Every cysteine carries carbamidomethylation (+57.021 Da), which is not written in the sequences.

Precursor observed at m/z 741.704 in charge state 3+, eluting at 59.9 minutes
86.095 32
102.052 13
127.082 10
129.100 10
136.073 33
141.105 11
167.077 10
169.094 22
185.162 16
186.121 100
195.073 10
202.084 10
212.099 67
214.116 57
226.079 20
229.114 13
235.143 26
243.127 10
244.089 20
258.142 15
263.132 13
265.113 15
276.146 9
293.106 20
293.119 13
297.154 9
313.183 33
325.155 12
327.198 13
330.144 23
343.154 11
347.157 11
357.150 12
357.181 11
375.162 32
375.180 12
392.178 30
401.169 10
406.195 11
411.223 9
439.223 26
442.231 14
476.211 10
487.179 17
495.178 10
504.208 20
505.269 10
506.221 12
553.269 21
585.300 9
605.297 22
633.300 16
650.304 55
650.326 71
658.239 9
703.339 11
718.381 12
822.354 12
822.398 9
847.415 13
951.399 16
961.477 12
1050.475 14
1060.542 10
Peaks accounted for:
276.146	y2 +EK
439.223	y3 +Y
553.269	y4 +N
650.304	y5 +P
822.354	y7 +GD
951.399	y8 +E
476.211	y8^2
1050.475	y9 +V
214.116	b2 +NV
313.183	b3 +V
605.297	b5 +YE
718.381	b6 +I
847.415	b7 +E
961.477	b8 +N
1060.542	b9 +V
129.100	y1-H2O
258.142	y2-H2O
633.300	y5-NH3
186.121	a2
212.099	int(PN)
226.079	int(EN-H2O)
229.114	int(VE)
244.089	int(EN)
293.119	int(YE)
327.198	int(NVL)
357.181	int(IEN)
375.162	int(PNY)
392.178	int(VYE)
401.169	int(VEGD)
406.195	int(YEI)
504.208	int(PNYE)
505.269	int(VYEI)
86.095	immonium L/I
102.052	immonium E
136.073	immonium Y
Candidate peptides:
1) NVVYEIENVLVEGDPNYEK - secure, 99%
Modified residues: none
Formula: C99H151N23O35
Calculated monoisotopic mass: 2222.0743 Da
Matched intensity: 65%
Backbone bonds with an ion: 14 of 18
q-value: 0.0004
Source protein: DNA-directed RNA polymerase subunit alpha (rpoA, Q9ZJT5)
Location: 185-203
Protein's organism: Helicobacter pylori

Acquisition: Sample conditions: organism: Helicobacter pylori. The digest was prepared with trypsin.